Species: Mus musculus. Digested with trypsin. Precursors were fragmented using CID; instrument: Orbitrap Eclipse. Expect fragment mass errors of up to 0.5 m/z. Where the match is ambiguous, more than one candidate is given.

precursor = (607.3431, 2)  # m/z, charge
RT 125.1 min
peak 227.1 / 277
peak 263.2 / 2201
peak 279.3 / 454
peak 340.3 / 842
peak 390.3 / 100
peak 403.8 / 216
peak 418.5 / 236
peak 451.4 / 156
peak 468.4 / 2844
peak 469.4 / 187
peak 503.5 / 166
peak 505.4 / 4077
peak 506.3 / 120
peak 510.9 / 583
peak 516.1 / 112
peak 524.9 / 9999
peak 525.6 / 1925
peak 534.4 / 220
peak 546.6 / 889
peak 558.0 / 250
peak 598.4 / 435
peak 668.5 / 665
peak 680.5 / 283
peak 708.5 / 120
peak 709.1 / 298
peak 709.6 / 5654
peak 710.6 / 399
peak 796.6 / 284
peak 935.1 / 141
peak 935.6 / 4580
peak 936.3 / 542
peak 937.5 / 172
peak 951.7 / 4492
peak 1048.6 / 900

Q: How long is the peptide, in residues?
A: A total of 7 residues.

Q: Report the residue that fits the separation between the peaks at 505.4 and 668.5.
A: Peak-to-peak difference 163.1; matches tyrosine (Y), residue mass 163.1.

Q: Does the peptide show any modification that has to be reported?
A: The answer is yes: a TMTpro tag on the N-terminus.

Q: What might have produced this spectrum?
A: (tmtpro)-LQYPELF (prob. 99%)

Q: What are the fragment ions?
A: y2 279.3, b1 418.5, y4 505.4, y4 iso1 506.3, b2 546.6, precursor-H2O++ 598.4, y5 668.5, b3 709.6, b3 iso1 710.6, y6 796.6, b5 935.6, b6 1048.6